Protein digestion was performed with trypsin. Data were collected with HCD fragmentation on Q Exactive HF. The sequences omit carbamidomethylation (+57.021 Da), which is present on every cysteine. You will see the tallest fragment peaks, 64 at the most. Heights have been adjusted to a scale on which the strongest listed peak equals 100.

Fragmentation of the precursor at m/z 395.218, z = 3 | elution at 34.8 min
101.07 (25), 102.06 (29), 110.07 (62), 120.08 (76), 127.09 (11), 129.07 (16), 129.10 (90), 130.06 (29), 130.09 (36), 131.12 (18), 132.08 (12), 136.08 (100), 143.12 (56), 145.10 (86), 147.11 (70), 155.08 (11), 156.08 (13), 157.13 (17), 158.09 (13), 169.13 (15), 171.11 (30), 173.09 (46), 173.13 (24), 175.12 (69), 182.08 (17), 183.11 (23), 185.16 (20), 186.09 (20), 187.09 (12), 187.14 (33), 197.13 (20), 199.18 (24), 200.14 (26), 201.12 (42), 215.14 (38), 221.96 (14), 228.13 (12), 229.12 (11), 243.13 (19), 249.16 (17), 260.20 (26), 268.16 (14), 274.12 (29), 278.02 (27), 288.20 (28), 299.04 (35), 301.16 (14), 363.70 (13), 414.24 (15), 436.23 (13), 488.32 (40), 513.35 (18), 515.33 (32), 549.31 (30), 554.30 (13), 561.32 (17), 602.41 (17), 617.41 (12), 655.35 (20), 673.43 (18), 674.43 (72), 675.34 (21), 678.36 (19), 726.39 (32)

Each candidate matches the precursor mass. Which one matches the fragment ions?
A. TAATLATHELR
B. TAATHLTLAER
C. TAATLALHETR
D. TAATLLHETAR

A, i.e. TAATLATHELR.

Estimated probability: 99%
Fragment matches:
ion	m/z
imm. E	102.06
imm. H	110.07
a_2	145.10
b_2-H2O	155.08
y_1-NH3	158.09
b_2	173.09
y_1	175.12
y_2	288.20
y_6++	363.70
y_4	554.30
y_5	655.35
y_6	726.39